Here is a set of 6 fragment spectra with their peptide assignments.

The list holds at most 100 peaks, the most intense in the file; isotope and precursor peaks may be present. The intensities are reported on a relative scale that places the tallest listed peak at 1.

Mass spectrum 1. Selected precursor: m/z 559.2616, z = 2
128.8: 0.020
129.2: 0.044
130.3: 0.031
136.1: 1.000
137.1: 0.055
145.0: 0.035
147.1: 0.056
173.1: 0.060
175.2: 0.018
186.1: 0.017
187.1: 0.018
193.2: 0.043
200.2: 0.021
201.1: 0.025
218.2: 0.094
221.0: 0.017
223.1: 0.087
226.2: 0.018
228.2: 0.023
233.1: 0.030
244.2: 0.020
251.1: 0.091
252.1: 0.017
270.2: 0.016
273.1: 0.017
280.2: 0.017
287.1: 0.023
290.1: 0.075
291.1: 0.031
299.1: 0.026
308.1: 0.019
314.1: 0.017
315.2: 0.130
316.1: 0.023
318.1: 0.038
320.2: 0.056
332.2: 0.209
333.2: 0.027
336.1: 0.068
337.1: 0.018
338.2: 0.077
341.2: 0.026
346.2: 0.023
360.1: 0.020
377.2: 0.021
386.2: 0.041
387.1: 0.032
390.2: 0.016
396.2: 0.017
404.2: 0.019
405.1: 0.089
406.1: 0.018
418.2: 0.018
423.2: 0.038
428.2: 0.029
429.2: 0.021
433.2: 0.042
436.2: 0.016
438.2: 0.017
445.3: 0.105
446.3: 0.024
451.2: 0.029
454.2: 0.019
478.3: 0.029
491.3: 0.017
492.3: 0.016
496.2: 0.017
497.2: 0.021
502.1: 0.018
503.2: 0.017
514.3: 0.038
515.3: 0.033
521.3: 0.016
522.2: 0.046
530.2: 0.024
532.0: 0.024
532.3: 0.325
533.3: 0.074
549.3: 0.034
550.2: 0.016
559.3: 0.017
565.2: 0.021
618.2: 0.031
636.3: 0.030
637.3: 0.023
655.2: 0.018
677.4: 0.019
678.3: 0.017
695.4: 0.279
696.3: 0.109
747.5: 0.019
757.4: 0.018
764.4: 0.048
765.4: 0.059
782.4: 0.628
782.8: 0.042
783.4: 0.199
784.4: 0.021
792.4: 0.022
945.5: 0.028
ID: DGYSYSLNAK
P(correct): 99%
Chemical formula: C49H72N12O18
Explained peaks:
  136.1 Imm-Y
  782.4 y7
  532.3 y5
  695.4 y6
  332.2 y3
  315.2 y3-NH3
  696.3 y6 isotope
  445.3 y4
  218.2 y2
  405.1 b4-H2O
  533.3 y5 isotope
  336.1 b3
  173.1 b2
  765.4 y7-NH3
  147.1 y1
  764.4 y7-H2O
  423.2 b4
  318.1 b3-H2O
  514.3 y5-H2O
  145.0 a2
  945.5 y8
  446.3 y4 isotope
  200.2 y2-H2O
  406.1 b4-H2O isotope

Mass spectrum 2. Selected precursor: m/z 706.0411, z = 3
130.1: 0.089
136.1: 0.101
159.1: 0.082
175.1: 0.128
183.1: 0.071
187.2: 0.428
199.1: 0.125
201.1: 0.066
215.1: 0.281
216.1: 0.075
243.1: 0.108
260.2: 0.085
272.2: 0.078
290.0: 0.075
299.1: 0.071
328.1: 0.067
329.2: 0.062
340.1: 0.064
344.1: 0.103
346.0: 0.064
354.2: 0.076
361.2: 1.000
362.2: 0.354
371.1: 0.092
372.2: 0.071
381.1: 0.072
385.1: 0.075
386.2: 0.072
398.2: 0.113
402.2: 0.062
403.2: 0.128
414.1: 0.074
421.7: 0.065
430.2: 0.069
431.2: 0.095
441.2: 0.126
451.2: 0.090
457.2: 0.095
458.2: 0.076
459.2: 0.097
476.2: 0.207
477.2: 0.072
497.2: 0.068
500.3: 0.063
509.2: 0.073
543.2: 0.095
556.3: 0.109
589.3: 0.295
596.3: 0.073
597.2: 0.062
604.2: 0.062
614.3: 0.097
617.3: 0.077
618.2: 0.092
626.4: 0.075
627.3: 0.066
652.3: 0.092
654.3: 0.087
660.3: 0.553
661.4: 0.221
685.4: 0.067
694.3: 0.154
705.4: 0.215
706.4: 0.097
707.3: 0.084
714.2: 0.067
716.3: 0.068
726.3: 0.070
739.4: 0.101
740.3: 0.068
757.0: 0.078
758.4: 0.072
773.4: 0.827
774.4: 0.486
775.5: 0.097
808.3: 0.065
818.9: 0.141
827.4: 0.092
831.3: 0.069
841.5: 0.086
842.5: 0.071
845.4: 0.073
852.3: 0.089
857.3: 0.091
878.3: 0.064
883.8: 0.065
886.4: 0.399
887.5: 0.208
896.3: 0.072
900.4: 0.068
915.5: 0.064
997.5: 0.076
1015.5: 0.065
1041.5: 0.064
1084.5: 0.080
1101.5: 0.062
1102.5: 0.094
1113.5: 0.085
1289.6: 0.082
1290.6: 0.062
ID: TIIEC[+57.0215]PLSTSQIIALDWR
P(correct): 99%
Chemical formula: C94H154N24O29S
Explained peaks:
  361.2 y2
  773.4 y6
  660.3 y5
  774.4 y6 isotope
  187.2 a2
  886.4 y7
  362.2 y2 isotope
  589.3 y4
  215.1 b2
  661.4 y5 isotope
  887.5 y7 isotope
  476.2 y3
  175.1 y1
  344.1 y2-NH3
  457.2 b4
  1102.5 b10
  827.4 b7
  159.1 Imm-W
  1289.6 y11
  1084.5 b10-H2O or y9-NH3
  617.3 b5
  477.2 y3 isotope
  328.1 b3
  714.2 b6
  1015.5 b9
  1101.5 y9
  1290.6 y11 isotope

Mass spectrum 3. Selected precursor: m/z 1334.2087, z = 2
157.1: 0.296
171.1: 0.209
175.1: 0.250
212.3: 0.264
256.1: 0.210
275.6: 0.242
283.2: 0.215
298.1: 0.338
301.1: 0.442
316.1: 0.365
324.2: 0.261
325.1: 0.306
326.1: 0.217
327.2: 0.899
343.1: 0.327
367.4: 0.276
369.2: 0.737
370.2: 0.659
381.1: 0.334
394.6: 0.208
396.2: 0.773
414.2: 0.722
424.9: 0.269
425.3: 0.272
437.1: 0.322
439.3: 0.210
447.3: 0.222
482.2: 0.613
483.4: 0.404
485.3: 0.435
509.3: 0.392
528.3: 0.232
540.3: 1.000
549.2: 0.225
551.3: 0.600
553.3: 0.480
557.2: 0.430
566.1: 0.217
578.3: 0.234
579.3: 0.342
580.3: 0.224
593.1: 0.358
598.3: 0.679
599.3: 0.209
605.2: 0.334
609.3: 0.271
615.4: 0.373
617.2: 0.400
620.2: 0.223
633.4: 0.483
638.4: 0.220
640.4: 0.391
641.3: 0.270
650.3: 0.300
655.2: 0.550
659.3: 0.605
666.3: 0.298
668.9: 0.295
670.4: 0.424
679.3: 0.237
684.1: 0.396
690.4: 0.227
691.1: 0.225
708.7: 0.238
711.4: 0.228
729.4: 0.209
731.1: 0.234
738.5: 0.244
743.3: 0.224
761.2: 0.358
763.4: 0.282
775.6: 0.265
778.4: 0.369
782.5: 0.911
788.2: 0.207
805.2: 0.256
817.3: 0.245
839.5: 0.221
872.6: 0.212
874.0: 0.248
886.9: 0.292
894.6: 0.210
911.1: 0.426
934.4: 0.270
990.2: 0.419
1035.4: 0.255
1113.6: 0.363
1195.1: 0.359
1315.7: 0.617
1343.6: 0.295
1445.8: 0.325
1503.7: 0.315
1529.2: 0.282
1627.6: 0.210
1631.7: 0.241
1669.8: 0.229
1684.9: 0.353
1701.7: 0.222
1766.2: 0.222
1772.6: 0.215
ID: ASAALILAALAAEGETTFQGLQHLDR
P(correct): 90%
Chemical formula: C117H191N33O38
Explained peaks:
  540.3 y4
  782.5 b9
  396.2 b5-H2O
  414.2 b5
  1315.7 y11
  301.1 b4
  509.3 b6-H2O
  640.4 b7
  1113.6 y9
  650.3 y5-H2O
  157.1 y1-H2O
  886.9 y16 2+
  763.4 y6-H2O
  175.1 y1
  711.4 b8
  283.2 b4-H2O

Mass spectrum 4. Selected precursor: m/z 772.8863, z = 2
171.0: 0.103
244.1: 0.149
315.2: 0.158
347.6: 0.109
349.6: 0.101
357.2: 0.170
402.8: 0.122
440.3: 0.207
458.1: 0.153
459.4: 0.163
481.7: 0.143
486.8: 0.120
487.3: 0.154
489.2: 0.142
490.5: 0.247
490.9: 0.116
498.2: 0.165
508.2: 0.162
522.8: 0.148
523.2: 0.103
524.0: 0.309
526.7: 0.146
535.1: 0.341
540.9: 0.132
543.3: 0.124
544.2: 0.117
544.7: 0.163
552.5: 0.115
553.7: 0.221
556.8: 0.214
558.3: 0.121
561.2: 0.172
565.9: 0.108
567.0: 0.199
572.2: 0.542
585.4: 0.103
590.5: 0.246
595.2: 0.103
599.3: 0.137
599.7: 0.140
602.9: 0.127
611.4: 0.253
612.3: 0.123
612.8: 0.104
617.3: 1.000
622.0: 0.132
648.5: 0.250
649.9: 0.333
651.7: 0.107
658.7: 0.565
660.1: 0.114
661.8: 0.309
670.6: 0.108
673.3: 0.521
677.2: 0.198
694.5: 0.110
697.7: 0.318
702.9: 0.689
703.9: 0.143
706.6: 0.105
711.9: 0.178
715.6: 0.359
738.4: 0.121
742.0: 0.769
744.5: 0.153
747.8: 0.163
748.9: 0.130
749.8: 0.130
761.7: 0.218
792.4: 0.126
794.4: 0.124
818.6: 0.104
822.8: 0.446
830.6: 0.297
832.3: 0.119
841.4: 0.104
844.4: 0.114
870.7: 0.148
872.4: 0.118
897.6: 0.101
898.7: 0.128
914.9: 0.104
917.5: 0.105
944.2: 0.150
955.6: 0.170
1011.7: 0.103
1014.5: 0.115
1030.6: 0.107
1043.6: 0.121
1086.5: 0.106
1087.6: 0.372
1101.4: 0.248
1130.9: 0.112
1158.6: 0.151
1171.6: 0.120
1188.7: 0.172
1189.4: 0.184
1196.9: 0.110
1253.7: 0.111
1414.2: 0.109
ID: NELTGSAQQEQALR
P(correct): 99%
Chemical formula: C62H105N21O25
Explained peaks:
  673.3 b7
  1087.6 y10
  715.6 y13 2+
  440.3 b4-H2O
  1188.7 y11
  357.2 b3
  498.2 b5-NH3
  487.3 y4
  458.1 b4
  744.5 y6
  244.1 b2
  599.3 y5-NH3
  872.4 y7
  1030.6 y9
  585.4 b6-NH3

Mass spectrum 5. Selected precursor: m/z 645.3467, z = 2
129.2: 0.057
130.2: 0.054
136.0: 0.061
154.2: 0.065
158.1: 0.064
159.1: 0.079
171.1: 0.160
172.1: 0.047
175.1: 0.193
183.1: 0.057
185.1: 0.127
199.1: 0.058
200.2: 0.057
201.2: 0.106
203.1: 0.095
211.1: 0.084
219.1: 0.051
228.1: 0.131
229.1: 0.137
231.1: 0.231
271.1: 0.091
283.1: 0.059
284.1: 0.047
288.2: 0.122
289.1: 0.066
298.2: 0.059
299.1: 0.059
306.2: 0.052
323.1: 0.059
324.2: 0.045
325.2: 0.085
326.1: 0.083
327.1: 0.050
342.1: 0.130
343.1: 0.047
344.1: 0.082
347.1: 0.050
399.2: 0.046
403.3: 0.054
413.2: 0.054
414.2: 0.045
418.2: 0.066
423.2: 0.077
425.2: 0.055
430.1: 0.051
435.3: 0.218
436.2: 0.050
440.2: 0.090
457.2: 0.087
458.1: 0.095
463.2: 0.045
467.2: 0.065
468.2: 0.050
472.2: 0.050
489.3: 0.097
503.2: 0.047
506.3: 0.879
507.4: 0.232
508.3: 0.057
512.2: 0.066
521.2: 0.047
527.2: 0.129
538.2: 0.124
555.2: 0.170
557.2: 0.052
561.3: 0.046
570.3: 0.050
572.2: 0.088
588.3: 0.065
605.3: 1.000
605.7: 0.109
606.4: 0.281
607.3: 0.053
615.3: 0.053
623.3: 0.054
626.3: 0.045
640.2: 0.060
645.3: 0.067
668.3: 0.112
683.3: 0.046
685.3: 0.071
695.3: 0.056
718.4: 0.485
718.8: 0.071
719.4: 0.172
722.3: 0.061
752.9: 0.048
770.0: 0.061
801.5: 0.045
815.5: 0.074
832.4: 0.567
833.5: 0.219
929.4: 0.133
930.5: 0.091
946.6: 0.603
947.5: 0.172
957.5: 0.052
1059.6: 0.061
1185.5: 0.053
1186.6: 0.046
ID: DDLNNLVAFLR
P(correct): 99%
Chemical formula: C57H92N16O18
Explained peaks:
  605.3 y5
  506.3 y4
  946.6 y8
  832.4 y7
  718.4 y6
  507.4 y4 isotope
  231.1 b2
  833.5 y7 isotope
  435.3 y3
  175.1 y1
  947.5 y8 isotope
  555.2 b5-NH3
  929.4 y8-NH3
  288.2 y2
  668.3 b6-NH3
  489.3 y4-NH3
  203.1 a2
  458.1 b4
  930.5 y8-NH3 isotope
  271.1 y2-NH3
  440.2 b4-H2O
  572.2 b5
  344.1 b3
  815.5 y7-NH3
  685.3 b6
  418.2 y3-NH3
  158.1 y1-NH3
  1059.6 y9
  430.1 a4
  436.2 y3 isotope

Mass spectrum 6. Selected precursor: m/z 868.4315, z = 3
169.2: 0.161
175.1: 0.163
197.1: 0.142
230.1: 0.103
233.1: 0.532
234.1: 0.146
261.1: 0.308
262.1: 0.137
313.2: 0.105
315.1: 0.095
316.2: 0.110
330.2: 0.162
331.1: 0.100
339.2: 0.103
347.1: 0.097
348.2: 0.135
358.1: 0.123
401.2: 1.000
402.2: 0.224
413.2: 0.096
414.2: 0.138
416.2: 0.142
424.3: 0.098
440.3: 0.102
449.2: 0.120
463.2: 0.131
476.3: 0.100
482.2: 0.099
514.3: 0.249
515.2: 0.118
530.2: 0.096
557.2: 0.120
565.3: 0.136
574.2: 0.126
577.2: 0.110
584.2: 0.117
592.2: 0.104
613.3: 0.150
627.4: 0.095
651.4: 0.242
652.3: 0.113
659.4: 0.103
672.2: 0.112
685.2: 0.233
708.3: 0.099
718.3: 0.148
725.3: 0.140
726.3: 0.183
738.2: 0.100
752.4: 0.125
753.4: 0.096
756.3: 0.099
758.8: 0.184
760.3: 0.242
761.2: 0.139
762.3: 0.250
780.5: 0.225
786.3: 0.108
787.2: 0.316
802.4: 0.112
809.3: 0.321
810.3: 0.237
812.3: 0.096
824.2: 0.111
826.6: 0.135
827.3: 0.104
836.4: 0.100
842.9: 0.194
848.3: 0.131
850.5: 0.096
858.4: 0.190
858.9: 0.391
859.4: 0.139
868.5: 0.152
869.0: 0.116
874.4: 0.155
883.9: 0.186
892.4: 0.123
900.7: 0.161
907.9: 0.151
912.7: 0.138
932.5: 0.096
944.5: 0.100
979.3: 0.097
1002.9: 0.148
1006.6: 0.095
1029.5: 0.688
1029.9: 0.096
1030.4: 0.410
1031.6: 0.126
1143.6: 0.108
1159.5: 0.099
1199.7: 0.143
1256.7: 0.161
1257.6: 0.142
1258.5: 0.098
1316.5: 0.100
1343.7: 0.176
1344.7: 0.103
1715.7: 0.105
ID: M[+15.9949]LSTQVLVGGEESGGIGYGTHIPER
P(correct): 99%
Chemical formula: C111H179N31O39S
Explained peaks:
  401.2 y3
  1029.5 y9
  233.1 a2
  809.3 y7
  261.1 b2
  514.3 y4
  651.4 y5
  402.2 y3 isotope
  858.4 y17 2+
  1343.7 y13
  175.1 y1
  1256.7 y12
  907.9 y18 2+
  1199.7 y11
  1257.6 y12 isotope
  348.2 b3
  752.4 y6
  449.2 b4
  652.3 y5 isotope
  672.2 y13 2+
  577.2 b5
  1715.7 y17
  1344.7 y13 isotope

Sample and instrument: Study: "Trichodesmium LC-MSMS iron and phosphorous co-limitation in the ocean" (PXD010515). The sample was prepared from Trichodesmium erythraeum IMS101. The sample: strain: IMS101. Digestion of the proteins employed trypsin. Measurements were performed with Orbitrap Fusion as the instrument. Fragment masses are of low resolution, good to about 0.5 m/z.